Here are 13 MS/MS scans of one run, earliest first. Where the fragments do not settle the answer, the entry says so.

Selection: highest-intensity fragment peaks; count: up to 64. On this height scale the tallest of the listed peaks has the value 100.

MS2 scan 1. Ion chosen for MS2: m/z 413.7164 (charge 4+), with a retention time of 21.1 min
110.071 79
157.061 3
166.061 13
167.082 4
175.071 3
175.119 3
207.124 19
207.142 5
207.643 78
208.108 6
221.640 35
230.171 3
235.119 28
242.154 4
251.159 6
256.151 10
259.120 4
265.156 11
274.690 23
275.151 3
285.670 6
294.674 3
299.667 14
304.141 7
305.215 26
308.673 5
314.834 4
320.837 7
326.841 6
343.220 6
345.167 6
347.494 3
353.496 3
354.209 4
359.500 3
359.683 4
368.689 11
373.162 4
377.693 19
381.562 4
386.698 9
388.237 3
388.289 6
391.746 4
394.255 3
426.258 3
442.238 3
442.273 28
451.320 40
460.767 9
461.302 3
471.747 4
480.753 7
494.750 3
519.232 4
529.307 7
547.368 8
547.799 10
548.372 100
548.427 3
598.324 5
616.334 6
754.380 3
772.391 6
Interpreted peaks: 110.071 imm. H, 157.061 int SS-H2O, 175.071 int SS, 207.124 int PH-CO, 221.640 b1++, 235.119 int PH, 256.151 b2-H2O++, 265.156 b2++, 274.690 y2++, 299.667 b3-H2O++, 305.215 whole tag, 308.673 b3++, 343.220 y3++, 386.698 b5-H3PO4++, 391.746 y4++, 426.258 y5-H3PO4++, 442.273 b1, 451.320 y1, 529.307 b2, 548.372 y2, 598.324 b3-H2O, 616.334 b3, 772.391 b5-H3PO4
Best hit: (+304.21)-HSSSS(+79.97)PHPK(+304.21)
Estimated confidence: 0.95
Chemical formula: C56[13C]14H113N16[15N]4O23P | Calculated mass: 1650.8376 Da | Explained intensity: 62% | Protein's organism: Homo sapiens | Residues whose order the peaks leave open: S4-S5

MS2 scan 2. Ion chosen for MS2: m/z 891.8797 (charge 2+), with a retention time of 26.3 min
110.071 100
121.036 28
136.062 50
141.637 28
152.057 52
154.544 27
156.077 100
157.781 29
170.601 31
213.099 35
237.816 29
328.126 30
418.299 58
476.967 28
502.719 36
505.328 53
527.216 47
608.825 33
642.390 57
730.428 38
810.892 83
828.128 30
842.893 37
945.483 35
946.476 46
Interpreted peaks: 110.071 imm. H, 156.077 y1, 213.099 y2, 328.126 y3, 418.299 b1, 505.328 b2, 527.216 y5, 642.390 b3, 945.483 b6-H3PO4
Best hit: (+304.21)-LSHSM(+15.99)S(+79.97)PDAQDGH as its M+1 isotope
Estimated confidence: 0.80
Close rivals: (+304.21)-LSHS(+79.97)M(+15.99)SPDAQDGH as its M+1 isotope (prob. 0.10)
The site of the modification is ambiguous.
Protein's organism: Homo sapiens

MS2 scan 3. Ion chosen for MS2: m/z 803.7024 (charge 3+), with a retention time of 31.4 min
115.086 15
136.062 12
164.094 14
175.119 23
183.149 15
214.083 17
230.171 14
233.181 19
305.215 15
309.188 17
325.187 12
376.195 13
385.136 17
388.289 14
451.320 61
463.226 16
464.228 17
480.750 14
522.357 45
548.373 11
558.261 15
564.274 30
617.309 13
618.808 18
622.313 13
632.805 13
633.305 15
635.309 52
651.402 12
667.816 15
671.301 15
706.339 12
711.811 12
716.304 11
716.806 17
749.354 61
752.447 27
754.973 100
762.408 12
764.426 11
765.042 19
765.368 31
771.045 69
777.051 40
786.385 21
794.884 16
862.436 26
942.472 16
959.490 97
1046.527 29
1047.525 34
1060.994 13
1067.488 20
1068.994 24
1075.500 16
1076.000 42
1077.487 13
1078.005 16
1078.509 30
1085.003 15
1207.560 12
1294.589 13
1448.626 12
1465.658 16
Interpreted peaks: 175.119 y1, 305.215 whole tag, 309.188 b3-H3PO4++, 325.187 int PLN, 376.195 y4, 463.226 y5, 558.261 b8++, 564.274 y6, 632.805 b10-H3PO4++, 633.305 b10-H3PO4++ 13C, 635.309 y7, 716.304 b11-H2O++, 716.806 b11-H2O++ 13C, 749.354 y8, 862.436 y9, 942.472 y10-NH3, 959.490 y10, 1046.527 y11, 1047.525 y11 13C
Best hit: (+304.21)-RSS(+79.97)GATGNSC(+57.02)SPLNATSGSGR as its M+1 isotope
Estimated confidence: 0.50
Close rivals: (+304.21)-RS(+79.97)SGATGNSC(+57.02)SPLNATSGSGR as its M+1 isotope (prob. 0.30); (+304.21)-RSSGAT(+79.97)GNSC(+57.02)SPLNATSGSGR as its M+1 isotope (prob. 0.10)
The site of the modification is ambiguous.
Protein's organism: Homo sapiens

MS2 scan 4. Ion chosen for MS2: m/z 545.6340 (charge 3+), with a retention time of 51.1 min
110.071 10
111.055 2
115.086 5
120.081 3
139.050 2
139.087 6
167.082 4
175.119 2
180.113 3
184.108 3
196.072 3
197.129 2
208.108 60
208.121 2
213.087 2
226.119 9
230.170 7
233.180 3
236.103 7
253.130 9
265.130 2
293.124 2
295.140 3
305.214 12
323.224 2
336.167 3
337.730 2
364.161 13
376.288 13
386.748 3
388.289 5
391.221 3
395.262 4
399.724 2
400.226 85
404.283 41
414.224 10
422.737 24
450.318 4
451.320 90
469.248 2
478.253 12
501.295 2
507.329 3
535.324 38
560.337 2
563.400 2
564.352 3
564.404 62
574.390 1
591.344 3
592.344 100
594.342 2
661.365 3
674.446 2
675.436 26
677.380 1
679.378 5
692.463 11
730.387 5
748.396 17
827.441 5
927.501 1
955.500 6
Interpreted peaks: 226.119 int PQ, 305.214 whole tag, 376.288 a1, 386.748 y4-NH3++, 395.262 y4++, 404.283 b1, 451.320 y1, 507.329 a2, 535.324 b2, 564.352 a3, 564.404 y2, 592.344 b3, 661.365 b4-H2O, 675.436 y3-NH3, 679.378 b4, 692.463 y3, 748.396 b5-H3PO4
Best hit: (+304.21)-VMGSS(+79.97)PQLK(+304.21)
Estimated confidence: 0.99
Chemical formula: C56[13C]14H122N13[15N]4O22PS | Calculated mass: 1633.8760 Da | Explained intensity: 56% | Protein's organism: Homo sapiens | Residues whose order the peaks leave open: none

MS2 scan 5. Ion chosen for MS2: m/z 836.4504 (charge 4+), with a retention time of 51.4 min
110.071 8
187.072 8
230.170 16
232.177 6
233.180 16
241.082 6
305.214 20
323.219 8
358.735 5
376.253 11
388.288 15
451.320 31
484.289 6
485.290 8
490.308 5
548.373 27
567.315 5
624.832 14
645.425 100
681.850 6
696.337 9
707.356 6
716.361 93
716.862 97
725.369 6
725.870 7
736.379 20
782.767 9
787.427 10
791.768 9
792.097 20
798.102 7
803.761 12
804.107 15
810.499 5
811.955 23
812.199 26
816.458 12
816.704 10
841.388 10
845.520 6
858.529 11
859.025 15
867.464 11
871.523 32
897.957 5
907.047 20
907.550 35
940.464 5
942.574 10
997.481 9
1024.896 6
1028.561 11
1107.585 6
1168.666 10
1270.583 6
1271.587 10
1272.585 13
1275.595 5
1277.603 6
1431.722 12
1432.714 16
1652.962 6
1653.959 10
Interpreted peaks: 305.214 whole tag, 323.219 y3++, 376.253 b1, 451.320 y1, 548.373 y2, 567.315 b8++, 624.832 b9++, 645.425 y3, 681.850 b10++, 716.361 b11-H3PO4++, 716.862 b11-H3PO4++ 13C, 736.379 b5, 845.520 int PPAFK(+304.21), 858.529 y10++, 859.025 y10++ 13C, 871.523 y5, 907.047 y11++, 907.550 y11++ 13C, 942.574 int PPPAFK(+304.21), 1431.722 b11-H3PO4, 1432.714 b11-H3PO4 13C
Best hit: (+304.21)-AASSDQLRDNS(+79.97)PPPAFK(+304.21)PEPPK(+304.21) as its M+1 isotope
Estimated confidence: 0.99
Chemical formula: C127[13C]21H237N32[15N]6O46P | Calculated mass: 3340.7638 Da | Explained intensity: 59% | Protein's organism: Homo sapiens | Residues whose order the peaks leave open: A2-D5, Q6-R8, P13-K17, P18-E19

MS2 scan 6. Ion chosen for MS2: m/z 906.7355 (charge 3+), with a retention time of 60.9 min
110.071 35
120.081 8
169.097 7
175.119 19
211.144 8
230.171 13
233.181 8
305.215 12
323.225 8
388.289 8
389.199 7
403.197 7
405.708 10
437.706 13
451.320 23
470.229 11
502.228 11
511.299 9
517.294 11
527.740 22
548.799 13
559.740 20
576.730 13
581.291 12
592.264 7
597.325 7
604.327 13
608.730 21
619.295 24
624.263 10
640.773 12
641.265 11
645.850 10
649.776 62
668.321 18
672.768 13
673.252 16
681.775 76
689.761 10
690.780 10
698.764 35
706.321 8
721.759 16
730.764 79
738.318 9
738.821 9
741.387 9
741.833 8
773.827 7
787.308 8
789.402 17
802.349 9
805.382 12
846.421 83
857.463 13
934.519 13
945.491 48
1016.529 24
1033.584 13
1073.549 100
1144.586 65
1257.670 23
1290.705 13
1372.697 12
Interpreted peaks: 110.071 imm. H, 175.119 y1, 305.215 whole tag, 403.197 b4++, 437.706 b5-H3PO4++, 502.228 b6-H3PO4++, 517.294 b2-CH4SO, 559.740 b7-H3PO4++, 581.291 b2, 604.327 b3-CH4SO, 608.730 b7++, 619.295 y5, 624.263 b8-H3PO4++, 668.321 b3, 673.252 b8++, 681.775 b9-H3PO4++, 721.759 b9-H2O++, 730.764 b9++, 738.318 b10-H3PO4++, 738.821 b10-H3PO4++ 13C, 741.387 b4-CH4SO, 787.308 b10++, 789.402 y7, 802.349 b12-H3PO4++, 805.382 b4, 846.421 y8, 945.491 y9, 1016.529 y10, 1073.549 y11, 1144.586 y12, 1257.670 y13, 1372.697 y14
Best hit: (+304.21)-M(+15.99)ESHS(+79.97)EDEDLAGAVGGLGWNSR as its M+1 isotope
Estimated confidence: 0.99
Chemical formula: C103[13C]7H171N30[15N]2O44PS | Calculated mass: 2716.1761 Da | Explained intensity: 67% | Protein's organism: Homo sapiens | Residues whose order the peaks leave open: M1-E2, S5-D7, G16-L17, G18-S21

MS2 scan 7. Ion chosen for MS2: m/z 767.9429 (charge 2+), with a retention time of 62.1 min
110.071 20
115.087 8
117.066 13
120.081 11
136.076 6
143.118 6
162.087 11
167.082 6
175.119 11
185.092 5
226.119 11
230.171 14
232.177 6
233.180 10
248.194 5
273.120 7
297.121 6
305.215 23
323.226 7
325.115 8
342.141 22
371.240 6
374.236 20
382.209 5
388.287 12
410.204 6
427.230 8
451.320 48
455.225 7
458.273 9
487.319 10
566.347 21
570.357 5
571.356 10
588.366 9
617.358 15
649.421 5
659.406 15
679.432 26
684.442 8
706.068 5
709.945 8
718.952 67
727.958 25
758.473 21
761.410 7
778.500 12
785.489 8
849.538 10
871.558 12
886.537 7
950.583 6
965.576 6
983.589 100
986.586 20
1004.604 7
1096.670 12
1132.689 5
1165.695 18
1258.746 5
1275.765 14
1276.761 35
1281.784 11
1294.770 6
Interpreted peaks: 305.215 whole tag, 451.320 y1, 487.319 b2-H3PO4, 566.347 y2, 588.366 b3-H3PO4, 659.406 b4-H3PO4, 679.432 y3, 718.952 precursor-H3PO4++, 758.473 b5-H3PO4, 778.500 y4, 849.538 y5, 871.558 b6-H3PO4, 950.583 y6, 986.586 b7-H3PO4
Best hit: (+304.21)-S(+79.97)LTAVIDK(+304.21)
Estimated confidence: 0.99
Chemical formula: C53[13C]14H118N11[15N]4O22P | Calculated mass: 1533.8665 Da | Explained intensity: 34% | Protein's organism: Homo sapiens | Residues whose order the peaks leave open: S1-L2

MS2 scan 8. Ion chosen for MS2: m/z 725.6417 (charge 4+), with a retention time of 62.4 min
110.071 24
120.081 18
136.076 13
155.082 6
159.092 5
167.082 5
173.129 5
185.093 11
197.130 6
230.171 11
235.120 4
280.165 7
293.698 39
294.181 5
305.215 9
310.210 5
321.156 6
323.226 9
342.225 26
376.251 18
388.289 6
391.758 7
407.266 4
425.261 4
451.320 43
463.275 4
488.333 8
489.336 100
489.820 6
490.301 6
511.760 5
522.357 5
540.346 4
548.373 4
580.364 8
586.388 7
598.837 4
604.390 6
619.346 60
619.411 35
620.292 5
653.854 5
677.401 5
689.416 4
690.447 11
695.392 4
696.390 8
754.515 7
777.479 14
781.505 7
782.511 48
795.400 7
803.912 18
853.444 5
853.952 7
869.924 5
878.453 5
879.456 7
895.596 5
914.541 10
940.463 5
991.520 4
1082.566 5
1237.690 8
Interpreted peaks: 110.071 imm. H, 197.130 int PV, 294.181 int PPV, 305.215 whole tag, 310.210 y3++, 376.251 b1, 407.266 int LPPV, 451.320 y1, 489.336 b2, 522.357 y2, 586.388 b3, 619.346 y9++, 619.411 y3, 653.854 y10-H3PO4++, 690.447 y4, 754.515 a5, 777.479 y5, 782.511 b5, 895.596 b6, 914.541 y6, 1237.690 y9
Best hit: (+304.21)-ALPPVLTTVNGQS(+79.97)PPEHSAPAK(+304.21)
Estimated confidence: 0.55
Close rivals: (+304.21)-ALPPVLT(+79.97)TVNGQSPPEHSAPAK(+304.21) (prob. 0.35); (+304.21)-ALPPVLTT(+79.97)VNGQSPPEHSAPAK(+304.21) (prob. 0.10)
The site of the modification is ambiguous.
Protein's organism: Homo sapiens

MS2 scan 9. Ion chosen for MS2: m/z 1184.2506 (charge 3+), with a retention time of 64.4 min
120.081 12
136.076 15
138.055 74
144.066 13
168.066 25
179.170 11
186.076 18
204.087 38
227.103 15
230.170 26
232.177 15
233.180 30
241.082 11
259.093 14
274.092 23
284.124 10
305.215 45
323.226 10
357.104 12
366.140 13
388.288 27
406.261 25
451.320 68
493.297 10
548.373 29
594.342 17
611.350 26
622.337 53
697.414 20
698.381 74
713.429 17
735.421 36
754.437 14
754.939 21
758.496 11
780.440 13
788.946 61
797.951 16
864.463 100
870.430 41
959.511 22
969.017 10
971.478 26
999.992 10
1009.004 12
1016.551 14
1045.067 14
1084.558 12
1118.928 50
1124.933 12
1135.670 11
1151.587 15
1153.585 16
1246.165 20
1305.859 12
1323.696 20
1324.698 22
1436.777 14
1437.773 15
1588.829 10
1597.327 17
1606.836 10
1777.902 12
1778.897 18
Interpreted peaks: 227.103 int EP, 305.215 whole tag, 406.261 b1, 451.320 y1, 493.297 b2, 594.342 a3, 611.350 y2, 622.337 b3, 697.414 b7++, 698.381 y3, 735.421 b4, 754.437 b8++, 754.939 b8++ 13C, 788.946 b9-H3PO4++, 864.463 b5, 870.430 y5, 959.511 b12-H3PO4++, 971.478 y6, 1084.558 y7, 1153.585 y8-H3PO4, 1323.696 y10-H3PO4, 1324.698 y10-H3PO4 13C, 1436.777 y11-H3PO4, 1437.773 y11-H3PO4 13C, 1777.902 y14-H3PO4, 1778.897 y14-H3PO4 13C
Best hit: (+304.21)-TSEIEPK(+304.21)NS(+79.97)PEDLGLS(+79.97)LTGDSC(+57.02)K(+304.21) as its M+1 isotope
Estimated confidence: 0.99
Chemical formula: C126[13C]21H246N30[15N]6O57P2S | Calculated mass: 3548.7180 Da | Explained intensity: 54% | Protein's organism: Homo sapiens | Residues whose order the peaks leave open: P6-K7, S9-S16, G19-D20

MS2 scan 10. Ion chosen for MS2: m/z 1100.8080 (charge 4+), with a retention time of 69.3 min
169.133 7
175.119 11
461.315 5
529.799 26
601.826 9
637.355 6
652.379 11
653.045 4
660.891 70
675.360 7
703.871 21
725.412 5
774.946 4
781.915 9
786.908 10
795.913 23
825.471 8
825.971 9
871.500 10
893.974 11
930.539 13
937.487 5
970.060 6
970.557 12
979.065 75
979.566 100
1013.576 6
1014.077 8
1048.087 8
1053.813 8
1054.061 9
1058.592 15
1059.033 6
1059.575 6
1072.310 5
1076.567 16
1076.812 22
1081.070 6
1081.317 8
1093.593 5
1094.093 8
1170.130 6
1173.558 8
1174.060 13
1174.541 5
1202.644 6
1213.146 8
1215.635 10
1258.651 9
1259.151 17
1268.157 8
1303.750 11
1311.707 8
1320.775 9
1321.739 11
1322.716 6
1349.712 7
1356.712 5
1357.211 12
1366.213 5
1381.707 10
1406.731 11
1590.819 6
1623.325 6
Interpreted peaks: 175.119 y1, 461.315 b1, 529.799 b7++, 637.355 int PPLTVE, 652.379 y12-NH3++, 653.045 y18+++, 660.891 y12++, 725.412 y13++, 774.946 y14++, 786.908 b13-H3PO4++, 825.471 y15++, 825.971 y15++ 13C, 871.500 y8, 930.539 y17++, 970.060 y18-H2O++, 970.557 y18-NH3++, 979.065 y18++, 979.566 y18++ 13C, 1013.576 y19-H2O++, 1014.077 y19-NH3++, 1058.592 b7, 1093.593 y20-H2O++, 1094.093 y20-NH3++, 1173.558 b21-H3PO4++, 1174.060 b21-H3PO4++ 13C, 1215.635 y23-NH3++, 1258.651 y24-H2O++, 1259.151 y24-NH3++, 1303.750 y12-NH3, 1320.775 y12, 1356.712 y26-H2O++, 1357.211 y26-NH3++
Best hit: (+304.21)-RGPLSQN(+0.98)GS(+79.97)FGPSPVSGGEC(+57.02)SPPLTVEPPVRPLSATLNR
Estimated confidence: 0.80
Close rivals: (+304.21)-RGPLSQNGSFGPSPVSGGEC(+57.02)S(+79.97)PPLTVEPPVRPLSATLNR as its M+1 isotope (prob. 0.05)
Protein's organism: Homo sapiens

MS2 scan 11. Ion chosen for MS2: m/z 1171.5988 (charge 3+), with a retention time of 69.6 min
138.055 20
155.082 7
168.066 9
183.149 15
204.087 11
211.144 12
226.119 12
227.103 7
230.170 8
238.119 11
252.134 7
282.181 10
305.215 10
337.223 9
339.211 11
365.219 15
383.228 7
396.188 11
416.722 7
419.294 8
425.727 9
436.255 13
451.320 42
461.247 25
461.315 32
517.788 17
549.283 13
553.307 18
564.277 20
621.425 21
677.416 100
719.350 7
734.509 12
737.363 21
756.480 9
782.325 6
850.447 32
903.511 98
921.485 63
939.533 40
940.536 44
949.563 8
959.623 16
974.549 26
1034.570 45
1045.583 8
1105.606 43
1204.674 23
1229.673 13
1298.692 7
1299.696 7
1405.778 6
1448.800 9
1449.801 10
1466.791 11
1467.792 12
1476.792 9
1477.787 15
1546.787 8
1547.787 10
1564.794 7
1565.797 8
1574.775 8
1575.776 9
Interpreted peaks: 183.149 int PL-CO, 211.144 int PL, 227.103 int PE, 282.181 int PLA, 305.215 whole tag, 339.211 y3++, 383.228 int PLAT, 451.320 y1, 549.283 b2, 677.416 y3, 719.350 b4-H2O, 737.363 b4, 850.447 b5, 903.511 y5, 921.485 b6, 974.549 y6, 1034.570 b7, 1045.583 y7, 1105.606 b8, 1204.674 b9, 1229.673 y9, 1298.692 y10-H3PO4, 1299.696 y10-H3PO4 13C, 1466.791 y12-H3PO4, 1467.792 y12-H3PO4 13C, 1546.787 b13-H2O, 1547.787 b13-H2O 13C, 1564.794 b13, 1565.797 b13 13C
Best hit: (+304.21)-EDSTLALAVGSESPLATPAS(+79.97)PSAAPEPEK(+304.21) as its M+2 isotope
Estimated confidence: 0.90
Close rivals: (+304.21)-EDSTLALAVGSESPLAT(+79.97)PASPSAAPEPEK(+304.21) as its M+2 isotope (prob. 0.05)
The site of the modification is ambiguous.
Chemical formula: C137[13C]14H247N32[15N]4O56P | Calculated mass: 3509.7675 Da | Explained intensity: 58% | Protein's organism: Homo sapiens | Residues whose order the peaks leave open: E1-D2, S3-T4, G10-S13, P14-S20, P21-S22, P25-E26, P27-E28

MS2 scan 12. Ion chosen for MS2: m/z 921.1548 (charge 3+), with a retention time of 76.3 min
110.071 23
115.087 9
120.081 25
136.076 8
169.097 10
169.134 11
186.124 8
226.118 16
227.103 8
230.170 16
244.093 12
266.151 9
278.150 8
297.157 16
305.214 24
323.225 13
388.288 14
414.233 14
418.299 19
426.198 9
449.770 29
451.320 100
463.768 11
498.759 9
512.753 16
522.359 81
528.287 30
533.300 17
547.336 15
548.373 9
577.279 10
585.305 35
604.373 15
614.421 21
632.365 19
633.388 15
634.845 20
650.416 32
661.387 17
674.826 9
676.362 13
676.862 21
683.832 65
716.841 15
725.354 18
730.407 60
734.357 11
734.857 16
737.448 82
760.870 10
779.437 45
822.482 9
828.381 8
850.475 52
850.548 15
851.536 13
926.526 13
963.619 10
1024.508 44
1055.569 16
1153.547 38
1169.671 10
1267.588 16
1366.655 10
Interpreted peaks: 244.093 int EN, 305.214 whole tag, 418.299 b1, 451.320 y1, 522.359 y2, 547.336 b2, 633.388 a3, 650.416 y3, 661.387 b3, 730.407 b4-H3PO4, 737.448 y4, 828.381 b4, 926.526 b6-H3PO4, 963.619 y6, 1024.508 b6, 1055.569 b7-H3PO4, 1153.547 b7, 1267.588 b8, 1366.655 b9
Best hit: (+304.21)-LENS(+79.97)PVENVTAASTLLSQAK(+304.21) as its M+1 isotope
Estimated confidence: 0.90
Chemical formula: C104[13C]14H201N26[15N]4O42P | Calculated mass: 2759.4603 Da | Explained intensity: 44% | Protein's organism: Homo sapiens | Residues whose order the peaks leave open: P5-V6, T10-T14

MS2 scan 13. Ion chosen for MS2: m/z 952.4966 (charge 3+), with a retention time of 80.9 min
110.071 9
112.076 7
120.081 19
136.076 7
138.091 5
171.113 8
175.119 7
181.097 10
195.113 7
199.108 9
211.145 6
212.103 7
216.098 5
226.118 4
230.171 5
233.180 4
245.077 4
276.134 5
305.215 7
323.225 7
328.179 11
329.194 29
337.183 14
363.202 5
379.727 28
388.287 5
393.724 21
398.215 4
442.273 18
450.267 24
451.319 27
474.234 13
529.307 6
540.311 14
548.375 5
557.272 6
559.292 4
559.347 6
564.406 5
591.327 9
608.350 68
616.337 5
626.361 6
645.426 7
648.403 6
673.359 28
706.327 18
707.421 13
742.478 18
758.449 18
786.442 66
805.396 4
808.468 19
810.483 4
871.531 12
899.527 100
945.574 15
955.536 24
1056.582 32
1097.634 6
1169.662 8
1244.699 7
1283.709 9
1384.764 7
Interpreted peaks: 110.071 imm. H, 120.081 imm. F, 171.113 int GI, 175.119 y1, 181.097 int PT-H2O, 199.108 int PT, 211.145 int LP, 216.098 int TN, 276.134 int FQ, 305.215 whole tag, 328.179 b4-H2O++, 329.194 y3, 337.183 b4++, 393.724 b5++, 398.215 y4-H3PO4, 442.273 b1, 450.267 b6++, 474.234 int PTFQ, 529.307 b2, 540.311 b8-H2O++, 608.350 y6-H3PO4, 616.337 b3, 673.359 b4, 706.327 y6, 707.421 y7-H3PO4, 758.449 a5, 786.442 b5, 805.396 y7, 808.468 y8-H3PO4, 871.531 a6, 899.527 b6, 955.536 y9-H3PO4, 1056.582 y10-H3PO4, 1097.634 b8, 1169.662 y11-H3PO4, 1244.699 b9, 1283.709 y12-H3PO4, 1384.764 y13-H3PO4
Best hit: (+304.21)-HSSGILPTFQTNLTFTVPIS(+79.97)PGR as its M+1 isotope
Estimated confidence: 0.99
Chemical formula: C120[13C]7H202N31[15N]2O39P | Calculated mass: 2853.4751 Da | Explained intensity: 76% | Protein's organism: Homo sapiens | Residues whose order the peaks leave open: P7-T8, Q10-T16, P18-S20, P21-G22

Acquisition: The sample under study is from Homo sapiens. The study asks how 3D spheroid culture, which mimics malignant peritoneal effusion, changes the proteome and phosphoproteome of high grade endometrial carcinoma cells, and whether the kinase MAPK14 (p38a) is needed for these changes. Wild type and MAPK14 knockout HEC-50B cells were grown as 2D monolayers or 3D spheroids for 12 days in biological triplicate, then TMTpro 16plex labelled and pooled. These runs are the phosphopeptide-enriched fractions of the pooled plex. The protease here was trypsin. Acquired on Orbitrap Exploris 480 with HCD.